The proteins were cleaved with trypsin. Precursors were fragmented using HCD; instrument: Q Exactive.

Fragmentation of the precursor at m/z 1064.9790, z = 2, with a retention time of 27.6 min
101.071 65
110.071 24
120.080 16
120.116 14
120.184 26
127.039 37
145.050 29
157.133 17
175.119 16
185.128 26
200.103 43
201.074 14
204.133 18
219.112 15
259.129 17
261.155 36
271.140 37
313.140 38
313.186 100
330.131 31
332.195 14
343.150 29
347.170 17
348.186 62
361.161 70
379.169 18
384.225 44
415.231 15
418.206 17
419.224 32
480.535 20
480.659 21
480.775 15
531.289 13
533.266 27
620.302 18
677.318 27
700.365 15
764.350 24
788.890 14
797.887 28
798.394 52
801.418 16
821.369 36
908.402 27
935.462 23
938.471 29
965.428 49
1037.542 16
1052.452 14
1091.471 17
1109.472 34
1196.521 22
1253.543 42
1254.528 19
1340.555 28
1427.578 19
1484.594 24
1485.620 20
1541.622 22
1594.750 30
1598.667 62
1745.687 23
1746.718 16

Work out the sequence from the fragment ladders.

Precursor record: m/z 1064.9790 | charge 2+ | neutral mass 2127.943 Da.

y ladder (C-terminus first), start = water + proton (19.018):
y2 204.133: +185.115 = a gap consistent with G + K
y3 261.155: +57.022 = G
y4 348.186: +87.031 = S
y5 419.224: +71.038 = A
y6 533.266: +114.042 = N
y7 620.302: +87.036 = S
y8 677.318: +57.016 = G
y9 764.350: +87.032 = S
y10 821.369: +57.019 = G
y11 908.402: +87.033 = S
y12 965.428: +57.026 = G
y13 1052.452: +87.024 = S
y14 1109.472: +57.020 = G
y15 1196.521: +87.049 = S
y16 1253.543: +57.022 = G
y ion 1598.667: +345.124 = a gap that this step does not resolve
The last y ion falls 530.28 short of MH+, which corresponds to a gap that this step does not resolve

We read the b series from the N-terminus, starting from a proton (1.007):
b2 185.128: +184.121 = a gap consistent with A + L/I
b3 313.186: +128.058 = Q
b4 384.225: +71.039 = A
b5 531.289: +147.064 = F

The steps fix [184.121 Da]QAF[345.124 Da]GSGSGSGSGSNASG[185.115 Da], where a mass stands for residues that they leave open.

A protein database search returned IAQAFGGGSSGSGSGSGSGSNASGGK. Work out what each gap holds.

184.121 Da is IA, whose residues add up to 184.121.
345.124 Da is GGGSS, whose residues add up to 345.128.
185.115 Da is GK, whose residues add up to 185.116.
Its calculated mass is 2127.942 Da, and the precursor gives 2127.943.

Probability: 99%
Assignments: 313.186 [b3+], 101.071 [immonium Q], 348.186 [y4+], 1598.667 [y21+], 965.428 [y12+], 384.225 [b4+], 200.103 [int AQ], 1253.543 [y16+], 271.140 [int AQA], 821.369 [y10+], 261.155 [y3+], 1109.472 [y14+], 419.224 [y5+], 1340.555 [y17+], 677.318 [y8+], 908.402 [y11+], 533.266 [y6+], 185.128 [b2+], 764.350 [y9+], 1484.594 [y19+], 1196.521 [y15+], 1541.622 [y20+], 1427.578 [y18+], 620.302 [y7+], 204.133 [y2+], 157.133 [a2+], 418.206 [int AQAF], 1091.471 [y14-H2O+], 347.170 [int QAF], 120.080 [immonium F], 219.112 [int AF], 1052.452 [y13+], 531.289 [b5+]